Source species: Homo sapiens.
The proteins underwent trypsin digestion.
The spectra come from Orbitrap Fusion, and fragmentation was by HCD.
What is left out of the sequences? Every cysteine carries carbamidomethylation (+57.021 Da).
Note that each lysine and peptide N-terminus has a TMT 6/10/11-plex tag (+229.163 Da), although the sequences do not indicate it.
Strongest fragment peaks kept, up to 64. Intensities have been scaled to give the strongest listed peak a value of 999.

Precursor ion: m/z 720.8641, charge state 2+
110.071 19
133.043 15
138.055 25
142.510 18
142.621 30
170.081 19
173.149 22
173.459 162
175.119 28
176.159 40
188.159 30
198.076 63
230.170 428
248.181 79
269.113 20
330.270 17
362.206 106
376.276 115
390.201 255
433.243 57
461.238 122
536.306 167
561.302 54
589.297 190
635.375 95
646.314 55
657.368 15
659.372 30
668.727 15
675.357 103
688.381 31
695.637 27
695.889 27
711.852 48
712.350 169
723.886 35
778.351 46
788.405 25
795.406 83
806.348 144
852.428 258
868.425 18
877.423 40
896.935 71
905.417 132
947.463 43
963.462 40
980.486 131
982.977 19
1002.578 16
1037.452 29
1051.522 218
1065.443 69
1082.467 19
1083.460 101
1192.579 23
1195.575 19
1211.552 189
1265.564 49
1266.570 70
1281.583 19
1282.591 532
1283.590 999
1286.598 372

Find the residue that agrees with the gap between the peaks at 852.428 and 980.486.
For a gap of 128.058, the match is glutamine (Q), with residue mass 128.059.

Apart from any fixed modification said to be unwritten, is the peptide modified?
Nope.

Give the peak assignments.
376.276 -> y(1) +K; 536.306 -> y(2) +C; 635.375 -> y(3) +V; 795.406 -> y(4) +C; 852.428 -> y(5) +G; 980.486 -> y(6) +Q; 1051.522 -> y(7) +A; 390.201 -> b(1) +C; 461.238 -> b(2) +A; 589.297 -> b(3) +Q; 646.314 -> b(4) +G; 806.348 -> b(5) +C; 905.417 -> b(6) +V; 1065.443 -> b(7) +C; 963.462 -> y(6)-17; 362.206 -> a(1); 433.243 -> a(2); 561.302 -> a(3); 778.351 -> a(5); 877.423 -> a(6); 1037.452 -> a(7); 711.852 -> prec-18^2+; 712.350 -> prec-17^2+; 133.043 -> imm C(cam); 230.170 -> cleaved tag

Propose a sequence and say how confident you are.
CAQGCVCK, confident, 99%

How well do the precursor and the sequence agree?
Error +3.3 ppm vs. calculated m/z 720.8617.